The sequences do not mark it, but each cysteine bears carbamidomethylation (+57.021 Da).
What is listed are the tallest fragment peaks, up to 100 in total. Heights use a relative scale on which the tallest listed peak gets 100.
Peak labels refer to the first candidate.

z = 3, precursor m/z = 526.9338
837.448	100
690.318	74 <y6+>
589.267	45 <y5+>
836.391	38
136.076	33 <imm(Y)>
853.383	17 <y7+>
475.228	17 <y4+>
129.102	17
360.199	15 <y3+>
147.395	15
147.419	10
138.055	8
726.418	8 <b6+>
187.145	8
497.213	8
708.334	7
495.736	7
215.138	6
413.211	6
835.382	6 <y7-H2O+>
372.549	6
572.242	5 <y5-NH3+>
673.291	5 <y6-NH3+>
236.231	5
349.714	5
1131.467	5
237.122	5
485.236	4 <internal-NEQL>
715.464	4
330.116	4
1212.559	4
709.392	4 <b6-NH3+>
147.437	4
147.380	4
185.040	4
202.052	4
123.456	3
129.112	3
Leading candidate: IKNEQLYTNDANR (confidence 90%)
Monoisotopic mass: 1577.7798 Da | Mass error: -0.1 ppm | Backbone bonds with an ion: 5 of 12 | Source protein: Uncharacterized protein LOC113507609 isoform X1 (LOC113507609, A0A7E5X1H3) | Order not shown by the fragments: I1-L6, A11-R13

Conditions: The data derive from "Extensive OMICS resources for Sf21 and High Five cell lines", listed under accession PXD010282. The study's record names Spodoptera frugiperda and Trichoplusia ni. Sample conditions: strain: High Five; material: cells; extract: tryptic peptides, high pH reversed-phase prefractionated; method: MaxQuant Andromeda peak list, HCD FTMS. For digestion, trypsin was used. Peaks come from MaxQuant's processed lists, in which most multiply charged fragments are given as 1+.